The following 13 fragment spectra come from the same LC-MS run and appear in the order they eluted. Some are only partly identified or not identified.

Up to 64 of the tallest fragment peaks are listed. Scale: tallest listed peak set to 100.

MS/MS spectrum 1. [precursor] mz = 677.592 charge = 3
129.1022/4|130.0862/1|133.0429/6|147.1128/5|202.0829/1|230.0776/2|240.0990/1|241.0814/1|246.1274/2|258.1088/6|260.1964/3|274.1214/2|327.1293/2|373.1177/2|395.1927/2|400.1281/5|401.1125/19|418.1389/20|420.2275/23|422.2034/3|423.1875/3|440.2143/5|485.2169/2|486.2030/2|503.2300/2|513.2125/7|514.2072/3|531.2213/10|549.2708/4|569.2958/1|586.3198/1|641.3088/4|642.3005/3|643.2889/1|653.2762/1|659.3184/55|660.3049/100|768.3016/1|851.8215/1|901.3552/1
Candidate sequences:
  NDVC[+57.0215]REC[+57.0215]AEEN[+0.9840]C[+57.0215]SMQK, 80%
  another sequence or form, 20%
Ions assigned: y1-H2O 129.1022 | y1-NH3 130.0862 | imm(C(cam)) 133.0429 | y1 147.1128 | a2 202.0829 | b2 230.0776 | y5 653.2762 | y6 768.3016 | y13²⁺ 851.8215 | y14²⁺ 901.3552

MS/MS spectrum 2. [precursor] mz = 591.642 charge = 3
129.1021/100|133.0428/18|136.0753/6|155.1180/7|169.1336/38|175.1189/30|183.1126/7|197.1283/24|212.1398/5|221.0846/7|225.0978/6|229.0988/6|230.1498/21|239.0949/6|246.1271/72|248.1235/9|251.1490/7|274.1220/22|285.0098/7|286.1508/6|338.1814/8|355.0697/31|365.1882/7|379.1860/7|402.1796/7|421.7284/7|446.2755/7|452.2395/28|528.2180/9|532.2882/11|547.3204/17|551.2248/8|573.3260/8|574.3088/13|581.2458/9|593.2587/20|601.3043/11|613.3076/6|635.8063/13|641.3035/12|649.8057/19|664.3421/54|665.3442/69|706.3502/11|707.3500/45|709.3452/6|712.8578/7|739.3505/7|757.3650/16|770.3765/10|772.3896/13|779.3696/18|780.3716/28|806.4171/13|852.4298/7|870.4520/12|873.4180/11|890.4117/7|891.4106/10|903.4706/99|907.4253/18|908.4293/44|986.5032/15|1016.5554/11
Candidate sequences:
  TKTW[+15.9949]SHLPVC[+57.0215]TSALR, 60%
  TKTWSH[+15.9949]LPVC[+57.0215]TSALR, 10%
  another sequence or form, 30%
Ions assigned (first sequence): imm(C(cam)) 133.0428 | y1 175.1189 | b2-H2O 212.1398 | b2 230.1498 | SHL internal 338.1814 | b6²⁺ 379.1860 | y4 446.2755 | y8²⁺ 452.2395 | TW[+15.9949]SH internal 528.2180 | y5 547.3204 | y6 707.3500 | y12-H2O²⁺ 712.8578 | b6-H2O 739.3505 | b6 757.3650 | y13²⁺ 772.3896 | y7 806.4171 | b7-H2O 852.4298 | b7 870.4520 | y8 903.4706 | y9 1016.5554

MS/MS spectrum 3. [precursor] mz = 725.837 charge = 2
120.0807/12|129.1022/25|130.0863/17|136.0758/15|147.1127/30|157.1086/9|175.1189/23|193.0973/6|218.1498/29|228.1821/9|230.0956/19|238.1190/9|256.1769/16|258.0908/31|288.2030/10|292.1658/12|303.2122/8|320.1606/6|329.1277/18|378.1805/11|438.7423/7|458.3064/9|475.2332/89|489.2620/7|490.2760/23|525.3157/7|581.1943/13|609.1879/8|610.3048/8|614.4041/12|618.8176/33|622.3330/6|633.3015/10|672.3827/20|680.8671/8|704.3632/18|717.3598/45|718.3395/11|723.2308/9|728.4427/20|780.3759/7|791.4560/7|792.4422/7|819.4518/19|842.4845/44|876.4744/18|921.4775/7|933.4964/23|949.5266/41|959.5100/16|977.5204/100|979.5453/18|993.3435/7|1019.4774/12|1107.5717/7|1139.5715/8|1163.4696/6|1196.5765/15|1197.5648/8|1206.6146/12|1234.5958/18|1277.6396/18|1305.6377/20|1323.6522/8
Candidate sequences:
  C[+39.9949]APC[+57.0215]HNNGVAVLR, 75%
  another sequence or form, 25%
Ions assigned: y1-H2O 157.1086 | y1 175.1189 | y2 288.2030 | APC[+57.0215] internal 329.1277 | y4 458.3064 | y9²⁺ 490.2760 | a5 581.1943 | b5 609.1879 | y11-NH3²⁺ 610.3048 | y6 614.4041 | y11²⁺ 618.8176 | b6 723.2308 | y7 728.4427 | y8 842.4845 | y9 979.5453 | y10 1139.5715 | b11 1163.4696

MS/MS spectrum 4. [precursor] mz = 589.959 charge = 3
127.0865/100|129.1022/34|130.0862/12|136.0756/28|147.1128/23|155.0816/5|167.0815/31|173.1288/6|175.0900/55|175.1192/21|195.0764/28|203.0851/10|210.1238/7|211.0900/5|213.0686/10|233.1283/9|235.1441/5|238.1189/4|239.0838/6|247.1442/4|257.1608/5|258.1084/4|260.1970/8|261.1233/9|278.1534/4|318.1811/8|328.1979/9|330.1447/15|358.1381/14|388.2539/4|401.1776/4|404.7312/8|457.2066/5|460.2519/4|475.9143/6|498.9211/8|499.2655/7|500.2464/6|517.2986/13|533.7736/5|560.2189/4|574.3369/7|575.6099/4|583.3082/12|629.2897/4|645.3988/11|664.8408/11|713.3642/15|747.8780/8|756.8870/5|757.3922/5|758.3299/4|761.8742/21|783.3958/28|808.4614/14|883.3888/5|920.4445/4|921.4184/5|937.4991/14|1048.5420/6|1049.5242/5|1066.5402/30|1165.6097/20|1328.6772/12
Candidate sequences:
  AMAS[-18.0106]PYVEEYKEQLK, 90%
Elemental formula: C80H122N18O25S | Calculated mass: 1766.8549 Da | Source protein: Apolipoprotein A-I (LOC127362115, A0A8P4GDQ8)
Ions assigned: y1-H2O 129.1022 | y1-NH3 130.0862 | imm(Y) 136.0756 | y1 147.1128 | S[-18.0106]P internal 167.0815 | a2 175.0900 | b2 203.0851 | PY-CO internal 233.1283 | AS[-18.0106]P internal 238.1189 | EQ internal 258.1084 | y2 260.1970 | PY internal 261.1233 | S[-18.0106]PY internal 330.1447 | y3 388.2539 | y6²⁺ 404.7312 | y7-H2O²⁺ 460.2519 | y12³⁺ 498.9211 | y4 517.2986 | y8²⁺ 533.7736 | y9²⁺ 583.3082 | y5 645.3988 | y10²⁺ 664.8408 | y11²⁺ 713.3642 | y12²⁺ 747.8780 | y13²⁺ 783.3958 | y6 808.4614 | y7 937.4991 | y8-NH3 1049.5242 | y8 1066.5402 | y9 1165.6097 | y10 1328.6772

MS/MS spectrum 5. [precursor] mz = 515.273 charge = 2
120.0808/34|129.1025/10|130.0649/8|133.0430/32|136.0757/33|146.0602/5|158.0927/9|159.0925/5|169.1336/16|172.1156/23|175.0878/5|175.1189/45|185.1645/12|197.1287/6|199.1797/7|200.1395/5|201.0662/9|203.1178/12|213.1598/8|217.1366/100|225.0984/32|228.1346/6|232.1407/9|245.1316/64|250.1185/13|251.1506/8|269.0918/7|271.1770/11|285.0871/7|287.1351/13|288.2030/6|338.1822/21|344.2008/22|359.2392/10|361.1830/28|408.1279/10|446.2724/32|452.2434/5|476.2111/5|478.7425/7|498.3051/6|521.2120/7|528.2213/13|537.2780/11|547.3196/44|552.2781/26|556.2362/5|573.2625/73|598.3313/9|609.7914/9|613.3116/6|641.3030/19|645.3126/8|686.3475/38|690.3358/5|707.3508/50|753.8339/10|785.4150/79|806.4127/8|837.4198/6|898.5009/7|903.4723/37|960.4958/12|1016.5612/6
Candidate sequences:
  MIVLPDEGR, 99%
Elemental formula: C44H76N12O14S | Calculated mass: 1028.5325 Da | Source protein: Serpin domain-containing protein (LOC127368456, A0A8C4H2Q1)
Ions assigned: y1-NH3 158.0927 | y1 175.1189 | IV-CO internal 185.1645 | IV internal 213.1598 | a2 217.1366 | y2 232.1407 | b2 245.1316 | y5²⁺ 287.1351 | b3 344.2008 | y3 361.1830 | y4 476.2111 | y5-NH3 556.2362 | y5 573.2625 | y6 686.3475 | y7 785.4150 | b8-H2O 837.4198 | y8 898.5009

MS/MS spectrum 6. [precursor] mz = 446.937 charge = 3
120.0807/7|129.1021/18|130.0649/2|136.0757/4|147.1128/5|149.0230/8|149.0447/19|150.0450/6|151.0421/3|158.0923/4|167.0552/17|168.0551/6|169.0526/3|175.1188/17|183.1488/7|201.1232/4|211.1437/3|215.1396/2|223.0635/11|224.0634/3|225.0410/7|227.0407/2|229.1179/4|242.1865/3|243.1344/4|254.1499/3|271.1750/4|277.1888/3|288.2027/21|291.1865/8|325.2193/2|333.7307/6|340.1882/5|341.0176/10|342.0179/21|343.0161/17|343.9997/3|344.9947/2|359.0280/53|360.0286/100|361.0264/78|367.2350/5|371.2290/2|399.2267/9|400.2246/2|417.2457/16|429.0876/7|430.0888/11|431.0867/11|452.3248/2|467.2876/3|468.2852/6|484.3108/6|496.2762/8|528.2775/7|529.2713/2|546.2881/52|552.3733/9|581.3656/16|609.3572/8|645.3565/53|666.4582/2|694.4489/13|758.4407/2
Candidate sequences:
  VK[+14.0157]LEPIVEELR, 65%
  VKLE[+14.0157]PIVEELR, 25%
  another sequence or form, 10%
Source protein: Apolipoprotein A-I (LOC127362115, A0A8P4GDQ8)
Ions assigned (first sequence): y1-NH3 158.0923 | y1 175.1188 | b2 242.1865 | y2-NH3 271.1750 | y2 288.2027 | b5²⁺ 291.1865 | LEP internal 340.1882 | y3 417.2457 | b4-NH3 467.2876 | b4 484.3108 | y4-H2O 528.2775 | y4 546.2881 | b5 581.3656 | y5 645.3565 | a6 666.4582 | b6 694.4489 | y6 758.4407

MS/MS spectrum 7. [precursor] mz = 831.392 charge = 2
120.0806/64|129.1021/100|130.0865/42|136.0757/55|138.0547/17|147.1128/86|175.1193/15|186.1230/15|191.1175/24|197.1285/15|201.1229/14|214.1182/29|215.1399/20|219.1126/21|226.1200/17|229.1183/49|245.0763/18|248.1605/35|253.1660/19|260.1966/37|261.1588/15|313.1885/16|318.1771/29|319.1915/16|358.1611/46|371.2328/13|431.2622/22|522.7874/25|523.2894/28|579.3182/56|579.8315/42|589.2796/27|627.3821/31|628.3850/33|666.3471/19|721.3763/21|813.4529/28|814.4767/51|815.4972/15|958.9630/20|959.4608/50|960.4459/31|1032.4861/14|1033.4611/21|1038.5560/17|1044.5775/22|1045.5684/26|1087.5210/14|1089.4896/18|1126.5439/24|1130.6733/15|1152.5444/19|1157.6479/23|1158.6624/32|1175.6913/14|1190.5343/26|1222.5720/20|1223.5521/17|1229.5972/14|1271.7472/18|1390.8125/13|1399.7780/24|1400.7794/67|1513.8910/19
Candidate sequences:
  IDELTEM[+15.9949]FSPYATK as its M+1 isotope, 99%
Elemental formula: C74H113N15O26S | Calculated mass: 1659.7702 Da
Ions assigned: imm(F) 120.0806 | y1-H2O 129.1021 | y1-NH3 130.0865 | imm(Y) 136.0757 | y1 147.1128 | a2 201.1229 | b2 229.1183 | y2 248.1605 | b3 358.1611 | y5 579.3182 | y6 666.3471 | y8 960.4459 | y9 1089.4896 | y10-CH4SO 1126.5439 | y10 1190.5343

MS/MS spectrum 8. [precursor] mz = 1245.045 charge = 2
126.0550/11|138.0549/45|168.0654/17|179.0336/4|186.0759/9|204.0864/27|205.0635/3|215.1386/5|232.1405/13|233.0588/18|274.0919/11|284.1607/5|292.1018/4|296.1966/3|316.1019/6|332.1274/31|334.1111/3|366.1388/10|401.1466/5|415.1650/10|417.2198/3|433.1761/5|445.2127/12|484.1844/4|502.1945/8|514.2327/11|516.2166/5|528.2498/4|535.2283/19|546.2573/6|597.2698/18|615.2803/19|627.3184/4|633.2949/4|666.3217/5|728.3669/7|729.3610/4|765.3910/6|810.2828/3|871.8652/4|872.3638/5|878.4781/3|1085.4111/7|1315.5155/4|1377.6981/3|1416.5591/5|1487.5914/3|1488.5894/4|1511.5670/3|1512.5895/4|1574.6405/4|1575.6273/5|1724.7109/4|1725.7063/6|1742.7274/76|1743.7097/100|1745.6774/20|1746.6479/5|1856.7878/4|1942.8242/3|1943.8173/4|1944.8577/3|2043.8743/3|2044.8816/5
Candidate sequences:
  TC[+57.0215]DSC[+57.0215]GDQGMN[+0.9840]GDLVIVYDVNR, 40%
  TC[+57.0215]DSC[+57.0215]GDQGMNGDLVIVYDVNR as its M+1 isotope, 20%
  another sequence or form, 40%
Ions assigned (first sequence): y5 666.3217 | y6 765.3910 | y7 878.4781 | y12 1377.6981

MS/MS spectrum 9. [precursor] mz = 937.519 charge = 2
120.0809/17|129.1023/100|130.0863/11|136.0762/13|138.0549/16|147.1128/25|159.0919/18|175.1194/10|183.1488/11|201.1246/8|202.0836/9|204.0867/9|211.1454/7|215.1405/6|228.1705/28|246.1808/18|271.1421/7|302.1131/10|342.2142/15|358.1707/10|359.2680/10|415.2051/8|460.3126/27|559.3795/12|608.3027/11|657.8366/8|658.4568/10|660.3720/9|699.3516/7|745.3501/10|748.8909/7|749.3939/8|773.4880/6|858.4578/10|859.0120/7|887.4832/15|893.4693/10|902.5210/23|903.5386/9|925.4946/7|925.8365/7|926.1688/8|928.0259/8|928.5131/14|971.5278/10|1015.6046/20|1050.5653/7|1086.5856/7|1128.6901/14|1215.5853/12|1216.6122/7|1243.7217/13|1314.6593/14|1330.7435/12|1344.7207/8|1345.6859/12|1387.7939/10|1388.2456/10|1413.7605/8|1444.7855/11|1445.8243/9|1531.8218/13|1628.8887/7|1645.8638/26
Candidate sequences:
  VKNSNSDLIEDVVTLVK as its M+1 isotope, 99%
Elemental formula: C81H141N21O29 | Calculated mass: 1872.0204 Da | Source protein: MACPF domain-containing protein (A0A8C4EN75)
Ions assigned: y1-H2O 129.1023 | y1-NH3 130.0863 | y1 147.1128 | VT internal 201.1246 | NS internal 202.0836 | b2-NH3 211.1454 | TL internal 215.1405 | b2 228.1705 | y2 246.1808 | b3 342.2142 | y3 359.2680 | y4 460.3126 | y5 559.3795 | b11²⁺ 608.3027 | b12²⁺ 657.8366 | y6 658.4568 | b7 745.3501 | b14-H2O²⁺ 748.8909 | b14-H2O²⁺ 13C 749.3939 | y7 773.4880 | y16²⁺ 887.4832 | y8 902.5210 | parent-H2O²⁺ 928.0259 | parent-NH3²⁺ 928.5131 | b9 971.5278 | y9 1015.6046 | y10 1128.6901 | b11 1215.5853 | y11 1243.7217 | b12 1314.6593 | y12 1330.7435 | y13 1444.7855 | y14 1531.8218 | y15 1645.8638

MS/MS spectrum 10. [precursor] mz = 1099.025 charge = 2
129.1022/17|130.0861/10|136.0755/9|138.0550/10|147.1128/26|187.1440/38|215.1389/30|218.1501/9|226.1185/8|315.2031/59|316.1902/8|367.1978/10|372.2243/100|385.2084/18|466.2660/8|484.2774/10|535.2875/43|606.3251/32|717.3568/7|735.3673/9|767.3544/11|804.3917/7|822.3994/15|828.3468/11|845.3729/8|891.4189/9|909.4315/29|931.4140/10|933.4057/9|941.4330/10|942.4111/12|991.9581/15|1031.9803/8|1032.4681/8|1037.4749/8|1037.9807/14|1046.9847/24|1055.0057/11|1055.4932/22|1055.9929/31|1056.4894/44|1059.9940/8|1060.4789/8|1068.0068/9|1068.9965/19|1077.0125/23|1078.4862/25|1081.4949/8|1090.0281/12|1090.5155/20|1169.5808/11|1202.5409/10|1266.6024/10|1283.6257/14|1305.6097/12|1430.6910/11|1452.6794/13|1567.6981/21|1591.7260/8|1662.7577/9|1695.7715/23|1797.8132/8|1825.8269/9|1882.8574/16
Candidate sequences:
  TLTSVQDFNLFSSEAYGPAK plus a sodium ion in place of a proton (+21.982 Da), site not determined, 90%
Ions assigned: y1-H2O 129.1022 | y1-NH3 130.0861 | imm(Y) 136.0755 | y1 147.1128 | a2 187.1440 | b2 215.1389 | y2 218.1501 | GPA internal 226.1185 | y3 315.2031 | b3 316.1902 | y4 372.2243 | b4-H2O 385.2084 | b5-H2O 484.2774 | y5 535.2875 | y6 606.3251 | y7-H2O 717.3568 | y7 735.3673 | b7 767.3544 | y8-H2O 804.3917 | y8 822.3994 | y9-H2O 891.4189 | y9 909.4315 | y17²⁺ 941.4330 | y18²⁺ 991.9581 | parent-H2O²⁺ 1090.0281 | parent-NH3²⁺ 1090.5155 | y11 1169.5808 | y12-NH3 1266.6024 | y12 1283.6257 | y13 1430.6910 | y14 1567.6981 | b14 1591.7260 | b15 1662.7577 | y15 1695.7715 | b16 1825.8269 | b17 1882.8574

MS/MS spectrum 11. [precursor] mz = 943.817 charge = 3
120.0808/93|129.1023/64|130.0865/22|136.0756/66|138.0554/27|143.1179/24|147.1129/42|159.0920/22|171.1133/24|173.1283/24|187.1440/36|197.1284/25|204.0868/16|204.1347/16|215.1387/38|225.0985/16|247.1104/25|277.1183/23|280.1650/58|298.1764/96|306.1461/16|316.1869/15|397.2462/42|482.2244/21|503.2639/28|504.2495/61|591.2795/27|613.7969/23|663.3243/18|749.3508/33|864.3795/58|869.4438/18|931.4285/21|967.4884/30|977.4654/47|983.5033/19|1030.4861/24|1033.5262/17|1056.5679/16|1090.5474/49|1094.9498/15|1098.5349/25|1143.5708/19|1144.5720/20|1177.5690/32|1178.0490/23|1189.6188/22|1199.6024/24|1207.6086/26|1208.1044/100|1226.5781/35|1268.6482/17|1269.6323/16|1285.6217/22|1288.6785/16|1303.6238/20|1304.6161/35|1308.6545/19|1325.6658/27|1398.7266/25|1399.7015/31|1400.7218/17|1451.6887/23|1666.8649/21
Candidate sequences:
  LTTVPEENREVIMQVLLDSASPMQ[+0.9840]K, 95%
Elemental formula: C121H205N31O42S2 | Calculated mass: 2828.4300 Da
Ions assigned: y1-H2O 129.1023 | y1-NH3 130.0865 | y1 147.1129 | a2 187.1440 | b2-H2O 197.1284 | b2 215.1387 | b3-H2O 298.1764 | b3 316.1869 | b4-H2O 397.2462 | y4 504.2495 | y5 591.2795 | y7 749.3508 | y8 864.3795 | y9 977.4654 | y10 1090.5474 | y11 1189.6188 | y21²⁺ 1208.1044 | b11 1268.6482

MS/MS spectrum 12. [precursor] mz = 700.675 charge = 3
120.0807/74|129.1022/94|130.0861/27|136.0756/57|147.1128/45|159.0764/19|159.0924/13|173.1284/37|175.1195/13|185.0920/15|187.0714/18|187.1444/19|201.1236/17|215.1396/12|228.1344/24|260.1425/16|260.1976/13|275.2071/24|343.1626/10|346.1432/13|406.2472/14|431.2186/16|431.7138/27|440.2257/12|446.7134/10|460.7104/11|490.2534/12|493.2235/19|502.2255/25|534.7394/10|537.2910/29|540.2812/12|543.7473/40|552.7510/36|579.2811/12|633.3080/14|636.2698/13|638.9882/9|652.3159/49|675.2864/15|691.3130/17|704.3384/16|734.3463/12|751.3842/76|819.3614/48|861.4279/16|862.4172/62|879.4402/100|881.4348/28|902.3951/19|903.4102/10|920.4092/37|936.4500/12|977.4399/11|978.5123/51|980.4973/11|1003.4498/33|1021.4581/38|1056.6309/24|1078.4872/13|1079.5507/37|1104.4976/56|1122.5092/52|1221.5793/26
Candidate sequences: no peptide assigned

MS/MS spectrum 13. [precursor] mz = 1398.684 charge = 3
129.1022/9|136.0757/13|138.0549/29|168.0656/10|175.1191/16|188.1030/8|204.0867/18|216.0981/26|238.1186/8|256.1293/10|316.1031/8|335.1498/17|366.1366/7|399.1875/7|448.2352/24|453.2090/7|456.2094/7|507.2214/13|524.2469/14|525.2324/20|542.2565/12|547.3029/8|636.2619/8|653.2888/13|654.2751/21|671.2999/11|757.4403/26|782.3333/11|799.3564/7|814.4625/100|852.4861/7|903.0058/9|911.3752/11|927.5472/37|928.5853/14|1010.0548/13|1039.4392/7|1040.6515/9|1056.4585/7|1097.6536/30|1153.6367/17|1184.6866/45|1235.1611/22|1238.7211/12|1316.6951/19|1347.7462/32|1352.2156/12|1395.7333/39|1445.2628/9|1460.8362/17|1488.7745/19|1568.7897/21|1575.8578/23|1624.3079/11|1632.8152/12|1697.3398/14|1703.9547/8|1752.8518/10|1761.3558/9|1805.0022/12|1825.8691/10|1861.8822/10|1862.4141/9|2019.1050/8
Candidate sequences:
  NTGPTAEQEQC[+57.0215]SVSAYYSTVDVTKDLYSGLIGPLVIC[+57.0215]R as its M+2 isotope, 99%
Elemental formula: C181H287N47O63S2 | Calculated mass: 4191.0140 Da | Source protein: Hephaestin (cp, A0A8C4EIT7)
Ions assigned: imm(Y) 136.0757 | y1 175.1191 | a2 188.1030 | b2 216.0981 | TGP-H2O internal 238.1186 | TGP internal 256.1293 | y2 335.1498 | PTAE internal 399.1875 | y3 448.2352 | b5-H2O 453.2090 | b6-H2O 524.2469 | b6-NH3 525.2324 | b6 542.2565 | y4 547.3029 | b7-H2O 653.2888 | b7-NH3 654.2751 | b7 671.2999 | y6 757.4403 | b8-NH3 782.3333 | b8 799.3564 | y7 814.4625 | y15²⁺ 852.4861 | y16²⁺ 903.0058 | b9-NH3 911.3752 | y8 927.5472 | y18²⁺ 1010.0548 | b10-NH3 1039.4392 | b10 1056.4585 | y10 1097.6536 | y21²⁺ 1153.6367 | y11 1184.6866 | y22²⁺ 1235.1611 | y23²⁺ 1316.6951 | y12 1347.7462 | y24²⁺ 1352.2156 | y25²⁺ 1395.7333 | y26²⁺ 1445.2628 | y13 1460.8362 | y27²⁺ 1488.7745 | y28²⁺ 1568.7897 | y14 1575.8578 | y29-NH3²⁺ 1624.3079 | y29²⁺ 1632.8152 | y30²⁺ 1697.3398 | y15 1703.9547 | y31-NH3²⁺ 1752.8518 | y31²⁺ 1761.3558 | y16 1805.0022 | y18 2019.1050

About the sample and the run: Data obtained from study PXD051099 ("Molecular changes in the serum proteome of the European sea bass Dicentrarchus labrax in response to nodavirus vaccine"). Sample: Dicentrarchus labrax. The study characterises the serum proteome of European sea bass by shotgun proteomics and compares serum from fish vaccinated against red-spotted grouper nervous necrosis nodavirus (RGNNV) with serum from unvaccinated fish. Serum proteins run briefly into SDS-PAGE, excised as a single band, trypsin digested; peptides separated by reverse-phase nanoLC (Vanquish Neo) and analysed label-free on an Orbitrap Exploris 480. Experimental condition: material: blood serum. Enzyme: trypsin. MS used: Orbitrap Exploris 480.